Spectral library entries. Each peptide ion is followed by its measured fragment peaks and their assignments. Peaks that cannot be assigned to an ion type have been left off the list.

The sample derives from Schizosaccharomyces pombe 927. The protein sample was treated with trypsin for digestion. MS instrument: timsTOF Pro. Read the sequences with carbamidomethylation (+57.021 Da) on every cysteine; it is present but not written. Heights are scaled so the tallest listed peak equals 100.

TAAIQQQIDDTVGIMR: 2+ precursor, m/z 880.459
| 244.129 | 12 | (b3)
| 306.158 | 19 | (y2)
| 357.213 | 67 | (b4)
| 385.180 | 16 | (int. QQQ)
| 613.335 | 41 | (b6)
| 676.375 | 23 | (y6)
| 693.341 | 56 | (y12-18^2)
| 723.381 | 13 | (b7-18)
| 741.388 | 39 | (b7)
| 791.407 | 21 | (y7)
| 854.471 | 16 | (b8)
| 906.434 | 71 | (y8)
| 1019.523 | 54 | (y9)
| 1147.581 | 16 | (y10)
| 1275.634 | 26 | (y11)
| 1759.905 | 100 | (parent)
Conf.: firm

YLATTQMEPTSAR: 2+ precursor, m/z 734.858
| 249.161 | 36 | (a2)
| 277.152 | 30 | (b2)
| 348.190 | 21 | (b3)
| 361.155 | 6 | (int. TQM)
| 431.229 | 16 | (b4-18)
| 531.288 | 100 | (y5)
| 587.782 | 6 | (y11-18^2)
| 596.784 | 6 | (y11^2)
| 660.330 | 62 | (y6)
| 678.347 | 14 | (b6)
| 791.370 | 65 | (y7)
| 919.429 | 49 | (y8)
| 1020.480 | 54 | (y9)
| 1121.521 | 42 | (y10)
| 1192.564 | 39 | (y11)
Conf.: firm

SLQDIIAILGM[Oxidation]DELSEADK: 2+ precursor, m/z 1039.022
| 244.093 | 14 | (int. QD)
| 329.183 | 12 | (b3)
| 333.179 | 7 | (y3)
| 426.199 | 7 | (b4-18)
| 444.209 | 60 | (b4)
| 462.217 | 14 | (y4)
| 529.295 | 33 | (a5)
| 539.282 | 34 | (b5-18)
| 549.249 | 28 | (y5)
| 557.292 | 100 | (b5)
| 652.370 | 20 | (b6-18)
| 670.377 | 72 | (b6)
| 723.400 | 10 | (b7-18)
| 741.415 | 83 | (b7)
| 791.383 | 10 | (y7)
| 836.485 | 16 | (b8-18)
| 854.501 | 69 | (b8)
| 967.580 | 41 | (b9)
| 1007.024 | 7 | (parent-64^2)
| 1053.435 | 19 | (y9)
| 1110.468 | 86 | (y10)
| 1223.547 | 47 | (y11)
| 1407.674 | 12 | (y13)
| 2077.034 | 75 | (parent)
Conf.: firm